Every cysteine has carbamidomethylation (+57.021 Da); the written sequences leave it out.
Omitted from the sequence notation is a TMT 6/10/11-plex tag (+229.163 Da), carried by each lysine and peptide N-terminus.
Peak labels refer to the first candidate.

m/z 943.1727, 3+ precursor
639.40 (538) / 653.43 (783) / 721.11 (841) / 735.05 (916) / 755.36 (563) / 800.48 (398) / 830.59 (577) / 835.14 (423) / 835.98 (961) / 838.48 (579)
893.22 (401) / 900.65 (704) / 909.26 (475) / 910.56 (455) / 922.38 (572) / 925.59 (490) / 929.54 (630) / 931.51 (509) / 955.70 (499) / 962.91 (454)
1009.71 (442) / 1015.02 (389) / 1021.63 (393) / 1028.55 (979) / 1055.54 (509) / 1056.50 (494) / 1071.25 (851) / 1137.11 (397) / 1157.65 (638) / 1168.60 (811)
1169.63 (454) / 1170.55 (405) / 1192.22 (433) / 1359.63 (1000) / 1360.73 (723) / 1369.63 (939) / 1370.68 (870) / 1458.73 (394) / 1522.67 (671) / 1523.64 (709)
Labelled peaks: b10²⁺ = 653.43, b11²⁺ = 735.05, y7 = 800.48, y14²⁺ = 830.59, b13²⁺ = 835.98, b14²⁺ = 900.65, y16²⁺ = 922.38, y8 = 929.54, y9 = 1028.55, b8 = 1055.54, b17²⁺ = 1071.25, y10 = 1157.65, b9 = 1168.60, b9 iso1 = 1169.63, y12 = 1359.63, y12 iso1 = 1360.73, y13 = 1522.67, y13 iso1 = 1523.64
Assignment: NLVWNAGALHYSDEVEIIQGLTR
Certainty: 90%
Other candidates: none
Formula: C124[13C]4H200N33[15N]O38 | Calculated mass: 2826.4867 Da | Intensity explained: 53% | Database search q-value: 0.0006 | Source protein: Collagen alpha-1(VI) chain (COL6A1, P12109) | Location: 83-105

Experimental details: The sample analysed here came from Homo sapiens. Peptides were produced with trypsin as the protease. Fragment spectra were generated by CID and measured on Orbitrap Fusion. Expect fragment mass errors of up to 0.5 m/z.